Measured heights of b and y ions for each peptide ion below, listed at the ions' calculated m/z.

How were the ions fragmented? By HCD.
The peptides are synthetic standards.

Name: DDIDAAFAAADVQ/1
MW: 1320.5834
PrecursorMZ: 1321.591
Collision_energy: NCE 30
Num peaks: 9
147.08 15 y(1)
246.14 14 y(2)
344.15 22 b(3)
459.17 22 b(4)
530.21 51 b(5)
601.25 100 b(6)
748.31 59 b(7)
819.35 58 b(8)
890.39 29 b(9)

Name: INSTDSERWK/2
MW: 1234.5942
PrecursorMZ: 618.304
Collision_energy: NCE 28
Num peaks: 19
147.11 13 y(1)
228.13 55 b(2)
315.17 12 b(3)
333.19 5 y(2)
353.19 3 y(5) 2+
452.21 3 b(8) 2+
461.22 4 y(7) 2+
489.29 11 y(3)
504.74 46 y(8) 2+
531.24 8 b(5)
545.25 2 b(9) 2+
561.76 100 y(9) 2+
705.37 29 y(5)
820.39 27 y(6)
903.42 7 b(8)
921.44 29 y(7)
1008.47 80 y(8)
1089.50 10 b(9)
1122.52 27 y(9)

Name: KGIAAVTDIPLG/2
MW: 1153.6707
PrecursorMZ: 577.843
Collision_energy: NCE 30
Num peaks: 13
189.12 5 y(2)
286.18 100 y(3)
299.21 1 b(3)
370.24 2 b(4)
378.72 4 b(8) 2+
399.26 1 y(4)
435.26 4 b(9) 2+
441.28 4 b(5)
483.78 5 b(10) 2+
540.35 8 b(6)
641.40 3 b(7)
756.43 34 b(8)
869.51 89 b(9)

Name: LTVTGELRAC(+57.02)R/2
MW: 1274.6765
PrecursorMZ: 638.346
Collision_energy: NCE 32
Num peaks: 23
175.12 87 y(1)
215.14 95 b(2)
314.21 5 b(3)
335.15 16 y(2)
338.19 100 y(5) 2+
402.71 8 y(6) 2+
406.19 34 y(3)
415.26 16 b(4)
431.22 26 y(7) 2+
481.75 33 y(8) 2+
531.28 66 y(9) 2+
562.29 8 y(4)
581.80 87 y(10) 2+
601.32 7 b(6)
675.37 20 y(5)
804.41 3 y(6)
861.44 21 y(7)
870.50 15 b(8)
941.54 5 b(9)
962.48 34 y(8)
1061.55 15 y(9)
1101.57 38 b(10)
1162.60 7 y(10)